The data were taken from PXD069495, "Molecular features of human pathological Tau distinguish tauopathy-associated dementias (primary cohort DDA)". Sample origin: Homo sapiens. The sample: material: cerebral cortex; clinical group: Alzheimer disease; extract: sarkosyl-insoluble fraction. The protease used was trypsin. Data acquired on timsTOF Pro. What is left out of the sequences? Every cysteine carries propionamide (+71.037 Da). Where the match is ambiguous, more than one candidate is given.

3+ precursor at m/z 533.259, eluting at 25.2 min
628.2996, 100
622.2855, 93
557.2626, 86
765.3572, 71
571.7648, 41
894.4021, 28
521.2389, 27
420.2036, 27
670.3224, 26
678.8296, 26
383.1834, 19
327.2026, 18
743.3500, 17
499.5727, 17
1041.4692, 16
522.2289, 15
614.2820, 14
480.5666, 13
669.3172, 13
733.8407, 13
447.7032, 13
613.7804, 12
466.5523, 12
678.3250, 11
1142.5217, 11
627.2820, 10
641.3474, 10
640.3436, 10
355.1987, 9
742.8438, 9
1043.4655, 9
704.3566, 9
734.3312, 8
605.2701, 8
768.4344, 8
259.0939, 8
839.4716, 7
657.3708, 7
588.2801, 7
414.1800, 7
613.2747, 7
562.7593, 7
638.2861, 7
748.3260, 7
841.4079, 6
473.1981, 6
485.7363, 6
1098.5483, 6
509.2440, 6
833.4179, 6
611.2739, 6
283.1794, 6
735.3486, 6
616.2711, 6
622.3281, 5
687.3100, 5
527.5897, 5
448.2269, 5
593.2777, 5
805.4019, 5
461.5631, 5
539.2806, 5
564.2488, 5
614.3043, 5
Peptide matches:
1. T(-h2o)GTITTFEHAHNMR	tentative
2. TGT(-h2o)ITTFEHAHNMR	tentative
Species: Homo sapiens; Measured neutral mass: 1596.755 Da
Fragment matches for the leading candidate:
mz,ion
420.20,y3+
557.26,y4+
628.30,y5+
765.36,y6+
383.18,y6++
894.40,y7+
447.70,y7++
1041.47,y8+
521.24,y8++
1142.52,y9+
571.76,y9++
622.29,y10++
678.83,y11++
355.20,b4+
704.36,b7+
485.74,b9++
611.27,y5-NH3+
748.33,y6-NH3+
562.76,y9-H2O++
670.32,y11-NH3++
539.28,b6-H2O+
327.20,a4+
414.18,int(FEH)